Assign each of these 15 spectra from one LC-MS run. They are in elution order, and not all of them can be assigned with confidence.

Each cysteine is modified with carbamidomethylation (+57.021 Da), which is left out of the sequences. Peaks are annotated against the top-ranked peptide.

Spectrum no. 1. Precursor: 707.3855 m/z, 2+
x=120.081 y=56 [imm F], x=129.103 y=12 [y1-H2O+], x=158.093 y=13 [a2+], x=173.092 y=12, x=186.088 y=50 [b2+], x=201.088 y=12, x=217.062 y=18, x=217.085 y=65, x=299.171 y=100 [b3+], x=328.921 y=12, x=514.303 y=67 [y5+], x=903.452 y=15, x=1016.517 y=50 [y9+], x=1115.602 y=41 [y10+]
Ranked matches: {"NAIVFAFHPAAQK": "fairly high"}
Modified residues: none
Elemental formula: C67H100N18O16
From protein: Aldehyde-alcohol dehydrogenase (adhE, A0AAX1K2M4)
Neutral mass: 1412.756 Da
Order taken from the database: N1-A2, F5-H8, P9-K13

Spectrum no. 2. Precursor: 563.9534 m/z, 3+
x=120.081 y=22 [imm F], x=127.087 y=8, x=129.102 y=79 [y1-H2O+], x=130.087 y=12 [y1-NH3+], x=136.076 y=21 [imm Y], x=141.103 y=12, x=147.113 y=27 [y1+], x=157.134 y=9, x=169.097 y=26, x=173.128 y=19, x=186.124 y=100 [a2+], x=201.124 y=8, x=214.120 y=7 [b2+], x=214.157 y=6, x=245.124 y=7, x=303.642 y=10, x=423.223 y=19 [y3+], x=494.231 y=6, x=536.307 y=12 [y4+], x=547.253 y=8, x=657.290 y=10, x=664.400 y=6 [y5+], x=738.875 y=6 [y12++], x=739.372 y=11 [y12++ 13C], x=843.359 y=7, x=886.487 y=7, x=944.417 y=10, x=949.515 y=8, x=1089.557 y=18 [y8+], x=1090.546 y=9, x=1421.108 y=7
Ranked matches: {"NVSDGKYDFKIFEK": "fairly high"}
Modified residues: none
Elemental formula: C78H116N18O24
Neutral mass: 1688.838 Da
Order taken from the database: N1-V2, S3-K6, Y7-F9, F12-E13

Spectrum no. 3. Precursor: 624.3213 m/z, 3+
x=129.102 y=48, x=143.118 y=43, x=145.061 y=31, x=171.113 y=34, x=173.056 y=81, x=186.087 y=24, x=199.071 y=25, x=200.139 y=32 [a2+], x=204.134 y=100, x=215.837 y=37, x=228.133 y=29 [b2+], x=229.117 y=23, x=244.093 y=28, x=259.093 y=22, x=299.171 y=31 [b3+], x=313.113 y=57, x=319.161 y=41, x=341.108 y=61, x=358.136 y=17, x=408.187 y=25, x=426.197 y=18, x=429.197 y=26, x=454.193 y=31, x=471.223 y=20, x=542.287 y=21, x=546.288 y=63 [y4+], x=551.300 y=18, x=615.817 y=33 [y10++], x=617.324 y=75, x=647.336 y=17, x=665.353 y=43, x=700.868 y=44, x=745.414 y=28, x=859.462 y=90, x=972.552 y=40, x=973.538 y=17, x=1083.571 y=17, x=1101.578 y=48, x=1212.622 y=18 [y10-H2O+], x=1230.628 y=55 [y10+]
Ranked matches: {"NLADNLLADEQKLEER": "fairly high"}
Modified residues: none
Elemental formula: C78H131N23O30
From protein: DEAD/DEAH box helicase (IGS65_000125, A0AAX1K2K6)
Neutral mass: 1869.942 Da
Order taken from the database: N1-L2, D4-L6, L7-K12, L13-R16

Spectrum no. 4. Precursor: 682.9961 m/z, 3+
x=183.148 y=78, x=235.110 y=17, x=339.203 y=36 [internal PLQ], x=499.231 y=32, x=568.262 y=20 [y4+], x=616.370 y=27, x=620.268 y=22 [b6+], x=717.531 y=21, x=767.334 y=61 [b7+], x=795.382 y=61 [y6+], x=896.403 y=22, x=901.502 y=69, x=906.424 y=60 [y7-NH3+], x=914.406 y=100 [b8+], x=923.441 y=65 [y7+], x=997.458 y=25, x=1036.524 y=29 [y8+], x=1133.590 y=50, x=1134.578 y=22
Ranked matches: {"KMSTGDFFPLQINYEEK": "fairly high"}
Modified residues: none
Elemental formula: C93H139N21O29S
From protein: Polyribonucleotide nucleotidyltransferase (pnp, Q8DWB2)
Neutral mass: 2045.966 Da
Order taken from the database: K1-D6, I12-N13, Y14-K17

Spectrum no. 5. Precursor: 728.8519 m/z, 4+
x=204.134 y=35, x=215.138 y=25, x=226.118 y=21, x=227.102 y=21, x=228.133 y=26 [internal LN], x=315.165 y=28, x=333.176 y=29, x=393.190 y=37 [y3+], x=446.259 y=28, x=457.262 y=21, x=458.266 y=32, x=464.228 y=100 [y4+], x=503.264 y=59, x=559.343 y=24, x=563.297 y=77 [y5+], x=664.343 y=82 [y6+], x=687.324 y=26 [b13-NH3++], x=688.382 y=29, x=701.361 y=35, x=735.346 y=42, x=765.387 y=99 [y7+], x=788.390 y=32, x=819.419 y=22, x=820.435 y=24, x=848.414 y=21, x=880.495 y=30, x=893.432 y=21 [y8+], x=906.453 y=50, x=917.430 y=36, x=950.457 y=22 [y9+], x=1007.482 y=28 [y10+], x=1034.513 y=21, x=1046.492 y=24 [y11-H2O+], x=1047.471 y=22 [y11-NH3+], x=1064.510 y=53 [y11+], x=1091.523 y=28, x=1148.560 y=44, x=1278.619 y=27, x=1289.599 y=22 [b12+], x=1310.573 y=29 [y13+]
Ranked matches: {"SVLNEGEREFGATVIDMGGGQTTVASMR": "fairly high"}
Modified residues: none
Elemental formula: C120H198N36O44S2
From protein: Cell division protein FtsA (ftsA, A0AAX1JZP4)
Neutral mass: 2911.378 Da
Order taken from the database: S1-A12, T13-I15, D16-M17, S26-R28
Further peaks fit a co-eluting peptide: ADKFSWISTGGGASMELLEGK, charge 3, m/z 728.69; its peaks: y2+ 204.134, b3+ 315.165, y3+ 333.176, y4+ 446.259, y5+ 559.343, y6+ 688.382, b6+ 735.346, y7+ 819.419, y8+ 906.453, y10+ 1034.513, y12+ 1148.560

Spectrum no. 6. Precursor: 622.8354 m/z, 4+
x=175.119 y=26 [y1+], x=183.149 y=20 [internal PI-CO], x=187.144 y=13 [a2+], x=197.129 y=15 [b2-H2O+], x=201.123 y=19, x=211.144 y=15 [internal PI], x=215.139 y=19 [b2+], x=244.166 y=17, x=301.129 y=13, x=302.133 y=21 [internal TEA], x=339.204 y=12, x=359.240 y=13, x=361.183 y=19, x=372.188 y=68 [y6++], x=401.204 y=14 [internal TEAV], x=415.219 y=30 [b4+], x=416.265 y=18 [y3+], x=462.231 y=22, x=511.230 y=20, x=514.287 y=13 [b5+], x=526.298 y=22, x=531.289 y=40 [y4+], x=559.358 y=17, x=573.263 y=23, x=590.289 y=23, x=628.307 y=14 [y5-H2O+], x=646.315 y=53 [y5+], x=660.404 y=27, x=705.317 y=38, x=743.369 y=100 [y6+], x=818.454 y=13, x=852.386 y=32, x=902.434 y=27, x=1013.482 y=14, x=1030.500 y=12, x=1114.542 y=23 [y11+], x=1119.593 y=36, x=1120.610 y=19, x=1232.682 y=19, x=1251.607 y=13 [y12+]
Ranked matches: {"LTEAVPGFPIVLHGGSGIPDDQIR": "fairly high"}
Modified residues: none
Elemental formula: C112H178N30O34
From protein: Fructose-bisphosphate aldolase (fbaA, Q8DWG0)
Neutral mass: 2487.312 Da
Order taken from the database: L1-T2, E3-A4, P6-L12, G14-I18, Q22-I23
Further peaks fit a co-eluting peptide: VGDGPFPTELFDQTGER, charge 3, m/z 622.29; its peaks: y3+ 361.183, y4+ 462.231, b6+ 573.263, y5+ 590.289, y6+ 705.317, y7+ 852.386

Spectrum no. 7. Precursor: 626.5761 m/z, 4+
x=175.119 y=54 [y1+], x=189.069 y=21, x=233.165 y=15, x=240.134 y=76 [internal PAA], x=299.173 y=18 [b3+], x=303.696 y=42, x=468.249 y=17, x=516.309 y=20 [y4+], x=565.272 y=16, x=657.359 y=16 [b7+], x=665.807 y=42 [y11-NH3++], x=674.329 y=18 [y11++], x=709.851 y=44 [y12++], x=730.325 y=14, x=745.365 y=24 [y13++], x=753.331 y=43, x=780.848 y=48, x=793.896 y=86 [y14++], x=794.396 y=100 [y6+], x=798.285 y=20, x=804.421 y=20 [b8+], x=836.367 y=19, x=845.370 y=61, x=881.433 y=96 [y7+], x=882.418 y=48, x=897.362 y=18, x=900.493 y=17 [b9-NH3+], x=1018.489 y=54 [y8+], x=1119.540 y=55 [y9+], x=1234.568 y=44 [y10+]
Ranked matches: {"IQGISTGFIPAALDTHSYDEVIR": "high"}
Modified residues: none
Elemental formula: C112H175N29O36
From protein: Cysteine synthase (cysK, A0AAX1JZP6)
Neutral mass: 2502.275 Da
Order taken from the database: I1-G3, I4-G7, Y18-D19, E20-I22

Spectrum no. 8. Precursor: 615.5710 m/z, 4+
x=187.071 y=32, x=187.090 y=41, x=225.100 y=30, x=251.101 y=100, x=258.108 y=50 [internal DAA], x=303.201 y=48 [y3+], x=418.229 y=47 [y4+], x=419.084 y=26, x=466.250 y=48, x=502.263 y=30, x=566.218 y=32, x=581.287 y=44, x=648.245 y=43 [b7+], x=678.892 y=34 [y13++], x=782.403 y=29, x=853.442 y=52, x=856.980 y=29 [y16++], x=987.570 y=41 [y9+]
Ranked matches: {"MMDAAAGVEQVAANIIKEAKDGVK": "fairly high"}
Modified residues: none
Elemental formula: C104H179N29O35S2
From protein: PTS system mannose-specific EIIAB component (IGS65_009095, A0AAX1K2V9)
Neutral mass: 2458.255 Da
Order taken from the database: M1-G7, E9-V11, A12-I15, I16-K20, G22-K24

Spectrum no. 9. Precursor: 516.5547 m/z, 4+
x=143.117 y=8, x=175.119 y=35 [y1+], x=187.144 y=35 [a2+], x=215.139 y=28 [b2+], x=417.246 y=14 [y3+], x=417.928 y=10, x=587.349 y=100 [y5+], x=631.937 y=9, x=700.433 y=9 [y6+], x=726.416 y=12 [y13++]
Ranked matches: {"TLIQGVLDRAPQALGILER": "fairly high"}
Modified residues: none
Elemental formula: C91H159N27O27
From protein: Asparagine--tRNA ligase (asnS, Q8DTM2)
Neutral mass: 2062.190 Da
Order taken from the database: T1-L2, I3-V6, L7-A13, G15-I16, L17-E18

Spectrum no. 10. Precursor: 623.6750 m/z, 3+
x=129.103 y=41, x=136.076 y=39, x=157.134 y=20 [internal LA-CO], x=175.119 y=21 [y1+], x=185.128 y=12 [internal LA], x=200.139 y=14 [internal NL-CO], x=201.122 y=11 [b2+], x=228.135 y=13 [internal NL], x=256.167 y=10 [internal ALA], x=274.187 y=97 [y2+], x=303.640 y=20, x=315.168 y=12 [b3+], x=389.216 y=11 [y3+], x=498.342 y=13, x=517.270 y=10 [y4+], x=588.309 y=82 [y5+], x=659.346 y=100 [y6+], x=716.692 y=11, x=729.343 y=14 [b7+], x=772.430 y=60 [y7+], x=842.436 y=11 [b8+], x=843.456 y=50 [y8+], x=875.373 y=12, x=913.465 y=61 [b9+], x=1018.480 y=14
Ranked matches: {"ISNLADDLALALAAQDVR": "high"}
Modified residues: none
Elemental formula: C80H137N23O28
From protein: DNA translocase FtsK (ftsK, Q8DSX7)
Neutral mass: 1868.003 Da
Order taken from the database: I1-S2, L4-D7

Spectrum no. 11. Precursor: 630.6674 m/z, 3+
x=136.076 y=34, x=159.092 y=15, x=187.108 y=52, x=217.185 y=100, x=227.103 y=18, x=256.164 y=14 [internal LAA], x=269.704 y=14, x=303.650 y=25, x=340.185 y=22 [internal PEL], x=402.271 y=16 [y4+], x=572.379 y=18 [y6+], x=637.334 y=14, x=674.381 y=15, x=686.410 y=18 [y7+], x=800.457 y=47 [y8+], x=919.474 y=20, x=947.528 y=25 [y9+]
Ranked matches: {"GSSPELIQMFNNGLAALK": "fairly high"}
Modified residues: none
Elemental formula: C83H136N22O26S
From protein: ABC transporter substrate-binding protein/permease (IGS65_004085, A0AAX1K5A2)
Neutral mass: 1888.980 Da
Order taken from the database: G1-M9, G13-L14, A15-K18

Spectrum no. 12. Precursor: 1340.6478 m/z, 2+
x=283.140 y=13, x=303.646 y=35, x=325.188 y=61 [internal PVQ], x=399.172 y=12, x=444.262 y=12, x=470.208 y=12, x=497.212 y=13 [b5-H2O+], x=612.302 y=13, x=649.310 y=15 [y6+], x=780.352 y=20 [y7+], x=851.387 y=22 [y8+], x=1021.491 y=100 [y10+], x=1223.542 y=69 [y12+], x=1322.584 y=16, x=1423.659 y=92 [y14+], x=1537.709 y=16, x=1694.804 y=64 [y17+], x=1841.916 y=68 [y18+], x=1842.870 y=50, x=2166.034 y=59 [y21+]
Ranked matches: {"EAGAWPVQFGTITVSDGIAMGTQGMR": "fairly high"}
Modified residues: none
Elemental formula: C116H182N32O37S2
From protein: Dihydroxy-acid dehydratase (ilvD, Q8DRT7)
Neutral mass: 2679.281 Da
Order taken from the database: E1-W5, P6-Q8, G10-I12, T13-V14, S15-D16, G17-I18, G21-R26

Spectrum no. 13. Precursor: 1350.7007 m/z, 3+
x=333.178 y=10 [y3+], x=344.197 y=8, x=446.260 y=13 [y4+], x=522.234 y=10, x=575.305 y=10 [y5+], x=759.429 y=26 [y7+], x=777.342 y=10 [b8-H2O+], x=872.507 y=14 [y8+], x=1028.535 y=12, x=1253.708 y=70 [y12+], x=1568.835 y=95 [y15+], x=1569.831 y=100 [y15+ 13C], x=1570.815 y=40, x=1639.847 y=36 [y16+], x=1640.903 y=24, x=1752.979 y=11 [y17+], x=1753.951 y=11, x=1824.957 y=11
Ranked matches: {"SVTSGESFFITQAVSNASDGKLALAPSMPGQVIALELGEK": "low"}
Neutral mass: 4049.080 Da

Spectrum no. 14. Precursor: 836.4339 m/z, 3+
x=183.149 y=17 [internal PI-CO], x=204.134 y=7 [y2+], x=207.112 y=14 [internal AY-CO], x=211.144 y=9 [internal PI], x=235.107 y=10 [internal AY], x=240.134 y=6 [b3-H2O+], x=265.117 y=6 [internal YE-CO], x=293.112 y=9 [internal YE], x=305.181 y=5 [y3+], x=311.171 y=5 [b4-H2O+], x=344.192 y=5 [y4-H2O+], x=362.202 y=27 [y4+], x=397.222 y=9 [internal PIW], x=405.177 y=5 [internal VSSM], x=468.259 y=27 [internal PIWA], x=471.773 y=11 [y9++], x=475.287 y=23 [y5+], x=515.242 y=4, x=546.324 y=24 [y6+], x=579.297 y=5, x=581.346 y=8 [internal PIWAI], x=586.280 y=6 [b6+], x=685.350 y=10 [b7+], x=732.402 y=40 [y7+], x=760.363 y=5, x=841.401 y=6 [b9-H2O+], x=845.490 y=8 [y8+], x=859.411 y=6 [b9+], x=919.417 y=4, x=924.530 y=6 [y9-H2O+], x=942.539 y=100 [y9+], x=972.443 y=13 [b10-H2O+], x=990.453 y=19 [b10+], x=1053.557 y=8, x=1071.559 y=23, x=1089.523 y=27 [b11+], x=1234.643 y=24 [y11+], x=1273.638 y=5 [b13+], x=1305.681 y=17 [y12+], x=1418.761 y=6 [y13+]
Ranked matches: {"GLSAEQVSSMVIAYEPIWAIGTGK": "high"}
Modified residues: none
Elemental formula: C113H179N27O35S
From protein: Triosephosphate isomerase (tpiA, P72484)
Neutral mass: 2506.280 Da
Order taken from the database: G1-Q6, Y14-E15, G23-K24

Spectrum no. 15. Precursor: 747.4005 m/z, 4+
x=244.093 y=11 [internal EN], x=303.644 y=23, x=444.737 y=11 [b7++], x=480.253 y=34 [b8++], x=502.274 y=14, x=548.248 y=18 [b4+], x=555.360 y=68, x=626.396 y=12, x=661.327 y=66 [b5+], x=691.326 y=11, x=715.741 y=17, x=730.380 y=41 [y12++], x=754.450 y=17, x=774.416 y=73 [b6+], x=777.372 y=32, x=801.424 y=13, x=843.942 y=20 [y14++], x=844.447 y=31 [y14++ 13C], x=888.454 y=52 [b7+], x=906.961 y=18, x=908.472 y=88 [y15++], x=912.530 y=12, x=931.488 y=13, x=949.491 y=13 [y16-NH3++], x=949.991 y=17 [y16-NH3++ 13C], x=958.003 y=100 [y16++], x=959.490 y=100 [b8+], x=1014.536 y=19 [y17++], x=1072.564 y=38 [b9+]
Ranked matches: {"REFDLLNALVENINQVMTREELLAR": "fairly high"}
Modified residues: none
Elemental formula: C129H216N38O41S
Neutral mass: 2985.573 Da
Order taken from the database: R1-D4, N12-I13, N14-R25

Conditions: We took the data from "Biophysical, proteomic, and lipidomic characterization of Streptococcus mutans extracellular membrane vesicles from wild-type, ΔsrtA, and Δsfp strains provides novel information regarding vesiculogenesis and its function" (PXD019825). Sample source (organism): Streptococcus mutans serotype C. Recorded for this sample: material: cytoplasmic membrane; medium: Terleckyj defined medium; genotype: sfp deletion. Proteins were proteolysed with trypsin. Mass spectrometer used: Q Exactive HF.